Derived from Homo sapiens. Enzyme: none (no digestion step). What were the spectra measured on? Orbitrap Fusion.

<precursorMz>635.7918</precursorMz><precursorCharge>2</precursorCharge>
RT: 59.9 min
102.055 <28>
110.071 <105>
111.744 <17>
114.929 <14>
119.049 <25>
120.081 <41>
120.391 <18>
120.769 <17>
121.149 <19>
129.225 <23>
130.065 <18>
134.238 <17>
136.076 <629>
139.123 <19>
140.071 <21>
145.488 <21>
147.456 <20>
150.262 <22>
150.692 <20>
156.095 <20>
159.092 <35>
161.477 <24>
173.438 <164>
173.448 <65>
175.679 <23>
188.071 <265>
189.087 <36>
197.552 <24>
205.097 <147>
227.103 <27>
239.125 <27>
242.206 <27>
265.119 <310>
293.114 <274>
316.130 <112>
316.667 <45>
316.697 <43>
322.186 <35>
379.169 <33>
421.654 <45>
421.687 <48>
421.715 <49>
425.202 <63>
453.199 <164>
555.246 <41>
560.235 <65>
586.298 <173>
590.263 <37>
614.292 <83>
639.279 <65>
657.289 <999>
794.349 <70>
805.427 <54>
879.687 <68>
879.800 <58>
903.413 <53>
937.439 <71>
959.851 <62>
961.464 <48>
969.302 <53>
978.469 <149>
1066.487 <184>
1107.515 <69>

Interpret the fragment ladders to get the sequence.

The precursor ion at m/z 635.7918 carries charge 2+, so its neutral mass is 1269.569 Da.

The y ions, taken from the C-terminus, build up from water plus a proton (19.018):
y1 205.097: +186.079 = W
y? 560.235: +355.138 = a stretch of undetermined residues
y? 657.289: +97.054 = P
y? 794.349: +137.060 = H
y? 978.469: +184.120 = a gap, perhaps A + L/I
y? 1107.515: +129.046 = E
Subtract the last y ion from the whole peptide (MH+): 163.06 = Y

b series (read from the N-terminus; start 1.007, a proton):
b2 293.114: +292.107 = a gap, perhaps E + Y
b? 614.292: +321.178 = a stretch of undetermined residues
b? 937.439: +323.147 = a gap, perhaps H + W
b? 1066.487: +129.048 = E
Going from the last b ion to the whole peptide (MH+ minus water): 186.08 = W

The complement of y 560.235 lies 226.09 from b 937.439: a gap, perhaps E + P

Partial sequence: YE{184.120}HP{226.09}EW.

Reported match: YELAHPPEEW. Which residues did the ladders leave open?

- LA: calculated 184.121, observed 184.120
- PE: calculated 226.095, observed 226.09
The whole peptide comes to 1269.567 Da, against 1269.569 measured.

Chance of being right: 0.99
Fragment annotation: 102.06 = Imm-E, 110.07 = Imm-H, 136.08 = Imm-Y, 159.09 = Imm-W, 205.10 = y1, 227.10 = int PE, 265.12 = a2, 293.11 = b2, 316.13 = y2-H2O, 322.19 = int LAH, 453.20 = int PPEE, 560.24 = y4, 586.30 = a5, 614.29 = b5, 639.28 = y5-H2O, 657.29 = y5, 794.35 = y6, 937.44 = b8, 978.47 = y8, 1066.49 = b9, 1107.52 = y9